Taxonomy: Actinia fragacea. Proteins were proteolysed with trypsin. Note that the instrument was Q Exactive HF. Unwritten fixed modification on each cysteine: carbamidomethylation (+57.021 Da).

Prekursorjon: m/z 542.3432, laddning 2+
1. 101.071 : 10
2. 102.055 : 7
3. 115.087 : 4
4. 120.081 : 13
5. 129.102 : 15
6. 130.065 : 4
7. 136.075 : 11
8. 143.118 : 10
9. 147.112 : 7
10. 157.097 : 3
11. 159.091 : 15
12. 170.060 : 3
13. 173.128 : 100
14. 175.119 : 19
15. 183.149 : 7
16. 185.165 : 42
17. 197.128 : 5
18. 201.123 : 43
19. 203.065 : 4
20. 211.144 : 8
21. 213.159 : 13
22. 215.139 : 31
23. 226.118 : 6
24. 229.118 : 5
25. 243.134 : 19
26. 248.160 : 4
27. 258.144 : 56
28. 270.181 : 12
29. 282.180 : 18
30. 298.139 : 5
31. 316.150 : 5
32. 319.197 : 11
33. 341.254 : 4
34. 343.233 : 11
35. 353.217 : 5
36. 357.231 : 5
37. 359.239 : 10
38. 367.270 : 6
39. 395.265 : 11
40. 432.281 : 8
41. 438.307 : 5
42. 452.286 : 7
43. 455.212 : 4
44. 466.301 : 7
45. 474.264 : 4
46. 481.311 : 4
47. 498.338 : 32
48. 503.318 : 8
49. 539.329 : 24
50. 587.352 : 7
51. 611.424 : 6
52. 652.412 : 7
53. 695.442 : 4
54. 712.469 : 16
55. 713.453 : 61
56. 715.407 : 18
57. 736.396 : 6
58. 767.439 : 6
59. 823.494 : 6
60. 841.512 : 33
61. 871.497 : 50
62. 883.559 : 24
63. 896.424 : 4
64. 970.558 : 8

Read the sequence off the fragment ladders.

Precursor record: m/z 542.3432 | charge 2+ | neutral mass 1082.672 Da.

y series | from C-terminus | start H2O + H+ (19.018):
y1 147.112: +128.094 = K
y2 248.160: +101.048 = T
y3 319.197: +71.037 = A
y4 432.281: +113.084 = L/I
y5 503.318: +71.037 = A
y7 713.453: +210.135 = tentatively L/I + P, order unknown
y9 883.559: +170.106 = tentatively A + V, or G + L/I, order unknown
Intact peptide (MH+) less the final y ion: 200.12 = tentatively L/I + S, or T + V, order unknown

b ladder as read from the N-terminus, with a proton (1.007) as the base:
b2 201.123: +200.116 = tentatively L/I + S, or T + V, order unknown
b3 258.144: +57.021 = G

From b 258.144, y 713.453 and the neutral mass: 113.09 = L/I

These steps get as far as <200.116>GL<210.135>ALATK, leaving the gaps open. I and L are not distinguished.

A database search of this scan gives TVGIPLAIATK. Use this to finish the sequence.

TV accounts for the 200.116 gap (calc. 200.116).
PL accounts for the 210.135 gap (calc. 210.137).
The whole peptide comes to 1082.670 Da, against 1082.672 measured.

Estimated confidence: very high, 99%
Ion assignments: a2 = 173.128 | y7 = 713.453 | b3 = 258.144 | b2 = 201.123 | y9 = 883.559 | internal-PLA = 282.180 | y1-H2O = 129.102 | internal-VGI = 270.181 | internal-IPLA = 395.265 | y3 = 319.197 | y4 = 432.281 | y5 = 503.318 | internal-PLAIA = 466.301 | y1 = 147.112 | b4-H2O = 353.217 | y7^2 = 357.231 | y7-H2O = 695.442 | y2 = 248.160